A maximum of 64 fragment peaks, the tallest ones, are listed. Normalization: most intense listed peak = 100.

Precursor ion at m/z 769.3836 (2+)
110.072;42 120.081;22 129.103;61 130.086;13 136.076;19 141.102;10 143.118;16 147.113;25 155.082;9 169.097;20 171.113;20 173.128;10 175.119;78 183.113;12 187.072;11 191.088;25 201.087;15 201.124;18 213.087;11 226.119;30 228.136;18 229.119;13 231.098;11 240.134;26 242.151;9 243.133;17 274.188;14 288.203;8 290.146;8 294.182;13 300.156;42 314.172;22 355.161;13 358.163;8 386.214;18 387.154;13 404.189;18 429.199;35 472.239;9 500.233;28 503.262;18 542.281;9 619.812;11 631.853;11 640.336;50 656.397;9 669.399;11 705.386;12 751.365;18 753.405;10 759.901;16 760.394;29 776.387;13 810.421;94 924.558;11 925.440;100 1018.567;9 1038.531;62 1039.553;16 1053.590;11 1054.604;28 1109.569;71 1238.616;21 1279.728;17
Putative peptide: ADIEAIDGLHVNDR (very high, 99%)
Modified residues: none
Monoisotopic mass: 1536.7532 Da
Error: -0.4 ppm
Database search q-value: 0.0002
Precursor neutral mass: 1536.753 Da
Residues the ladder does not order: A1-D2, L9-H10
Assigned peaks: 110.072 imm(H), 143.118 internal-GL-CO, 171.113 internal-GL, 175.119 y1, 187.072 b2, 201.087 internal-EA, 201.124 internal-DI-CO, 229.119 internal-DI, 243.133 internal-IE, 290.146 y2, 300.156 b3, 314.172 internal-IEA, 358.163 internal-DIE, 404.189 y3, 429.199 b4, 472.239 a5, 500.233 b5, 503.262 y4, 619.812 y11++, 753.405 y6, 810.421 y7, 925.440 y8, 1038.531 y9, 1109.569 y10, 1238.616 y11

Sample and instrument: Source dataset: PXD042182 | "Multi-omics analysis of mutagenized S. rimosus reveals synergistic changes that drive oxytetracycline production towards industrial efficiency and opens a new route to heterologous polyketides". Sample species: Streptomyces rimosus subsp. rimosus. Glass-bead lysis in ammonium bicarbonate, trifluoroethanol, DTT/iodoacetamide, trypsin digestion, SepPak cleanup; nanoLC C18 67 min gradient on Q Exactive Plus, data-dependent top 10 HCD; MaxQuant label-free quantification. Sample conditions: material: cells. Digestion: trypsin. Fragments with a clear isotope pattern were recalculated as singly charged ions.